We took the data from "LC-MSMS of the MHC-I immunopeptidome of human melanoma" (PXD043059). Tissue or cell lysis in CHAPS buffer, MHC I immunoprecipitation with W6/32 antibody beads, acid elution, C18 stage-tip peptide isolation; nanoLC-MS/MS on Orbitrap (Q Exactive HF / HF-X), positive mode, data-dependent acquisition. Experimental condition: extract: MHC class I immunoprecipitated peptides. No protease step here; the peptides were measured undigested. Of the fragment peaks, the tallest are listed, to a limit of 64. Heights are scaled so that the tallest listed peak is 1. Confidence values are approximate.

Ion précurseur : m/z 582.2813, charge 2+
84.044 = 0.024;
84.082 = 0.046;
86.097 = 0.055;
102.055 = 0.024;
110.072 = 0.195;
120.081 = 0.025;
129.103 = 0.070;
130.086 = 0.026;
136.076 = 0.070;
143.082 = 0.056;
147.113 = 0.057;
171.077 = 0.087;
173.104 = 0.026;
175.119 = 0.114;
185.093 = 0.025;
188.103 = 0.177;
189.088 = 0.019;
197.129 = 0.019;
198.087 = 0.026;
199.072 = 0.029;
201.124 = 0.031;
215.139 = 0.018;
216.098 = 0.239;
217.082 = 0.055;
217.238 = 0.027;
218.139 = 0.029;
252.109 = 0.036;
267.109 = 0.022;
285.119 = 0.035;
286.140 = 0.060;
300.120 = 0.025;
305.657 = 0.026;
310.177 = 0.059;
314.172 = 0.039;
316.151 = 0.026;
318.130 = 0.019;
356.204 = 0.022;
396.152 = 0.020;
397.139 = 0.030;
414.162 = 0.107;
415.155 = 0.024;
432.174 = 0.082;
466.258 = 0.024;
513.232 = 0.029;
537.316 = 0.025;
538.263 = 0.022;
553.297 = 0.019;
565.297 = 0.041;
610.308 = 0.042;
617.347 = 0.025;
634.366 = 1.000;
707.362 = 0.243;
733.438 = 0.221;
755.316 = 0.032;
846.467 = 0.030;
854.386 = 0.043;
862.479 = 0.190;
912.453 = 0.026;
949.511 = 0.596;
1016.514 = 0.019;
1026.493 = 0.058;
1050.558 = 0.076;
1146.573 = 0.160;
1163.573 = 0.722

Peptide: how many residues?
10 residues in total.

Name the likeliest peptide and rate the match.
HNEMVSGVYK
Certainty: very strong, 99%
Not ruled out: none in contention

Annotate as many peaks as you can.
147.113 [y1+], 310.177 [y2+], 553.297 [y5+], 912.453 [y8+], 1026.493 [y9+], 252.109 [b2+], 755.316 [b7+], 854.386 [b8+], 129.103 [y1-H2O+], 130.086 [y1-NH3+], 84.044 [imm. E-H2O], 84.082 [imm. K-NH3], 102.055 [imm. E], 110.072 [imm. H], 136.076 [imm. Y]

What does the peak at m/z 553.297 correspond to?
m/z 553.297 represents y5+, namely the last 5 residues (SGVYK), charge 1+.

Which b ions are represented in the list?
b2, b7 and b8.

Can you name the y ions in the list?
y1, y2, y5, y8 and y9.

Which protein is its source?
Trafficking protein particle complex subunit 6B (TRAPPC6B, Q86SZ2), residues 11 to 20.